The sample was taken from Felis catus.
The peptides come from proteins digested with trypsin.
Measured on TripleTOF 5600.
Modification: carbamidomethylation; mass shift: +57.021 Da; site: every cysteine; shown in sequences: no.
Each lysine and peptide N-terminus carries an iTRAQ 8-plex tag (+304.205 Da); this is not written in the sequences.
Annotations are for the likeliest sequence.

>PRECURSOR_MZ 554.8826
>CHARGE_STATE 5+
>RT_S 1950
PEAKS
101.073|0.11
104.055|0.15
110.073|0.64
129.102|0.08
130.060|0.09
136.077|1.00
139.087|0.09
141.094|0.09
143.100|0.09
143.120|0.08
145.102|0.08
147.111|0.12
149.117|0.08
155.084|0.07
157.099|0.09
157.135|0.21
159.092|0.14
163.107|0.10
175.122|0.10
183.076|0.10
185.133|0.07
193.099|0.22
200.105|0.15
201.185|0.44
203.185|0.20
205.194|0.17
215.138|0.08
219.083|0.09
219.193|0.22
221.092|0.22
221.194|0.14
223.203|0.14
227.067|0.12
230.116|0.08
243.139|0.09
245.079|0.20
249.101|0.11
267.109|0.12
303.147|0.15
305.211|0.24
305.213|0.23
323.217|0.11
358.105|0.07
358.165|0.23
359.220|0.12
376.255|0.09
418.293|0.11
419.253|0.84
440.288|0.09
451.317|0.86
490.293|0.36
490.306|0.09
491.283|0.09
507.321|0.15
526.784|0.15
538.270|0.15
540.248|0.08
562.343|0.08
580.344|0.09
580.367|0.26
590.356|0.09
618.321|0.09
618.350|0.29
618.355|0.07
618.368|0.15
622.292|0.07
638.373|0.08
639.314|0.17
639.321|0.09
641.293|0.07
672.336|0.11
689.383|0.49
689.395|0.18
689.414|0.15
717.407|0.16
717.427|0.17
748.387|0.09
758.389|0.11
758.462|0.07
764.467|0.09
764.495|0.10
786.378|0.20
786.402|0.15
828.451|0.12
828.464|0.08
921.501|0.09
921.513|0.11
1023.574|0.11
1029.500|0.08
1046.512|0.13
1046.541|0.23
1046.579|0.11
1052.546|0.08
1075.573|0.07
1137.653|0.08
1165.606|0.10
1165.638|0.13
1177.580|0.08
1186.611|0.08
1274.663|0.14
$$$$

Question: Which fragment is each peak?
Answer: 451.317 y1 +K | 580.367 y2 +E | 717.427 y3 +H | 359.220 y3 2+ | 1075.573 y6 +ETQ | 1274.663 y8 +AQ | 419.253 b1 +N | 490.293 b2 +A | 618.350 b3 +Q | 689.383 b4 +A | 1046.541 b7 +IED | 1177.580 b8 +M | 562.343 y2-H2O | 828.451 y4-NH3 | 1186.611 y7-NH3 | 1029.500 b7-NH3 | 590.356 a3 | 104.055 imm(M) | 110.073 imm(H) | 136.077 imm(Y) | 305.213 whole tag

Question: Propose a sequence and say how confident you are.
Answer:
  NAQAIEDMVGYAQETQHEK (secure)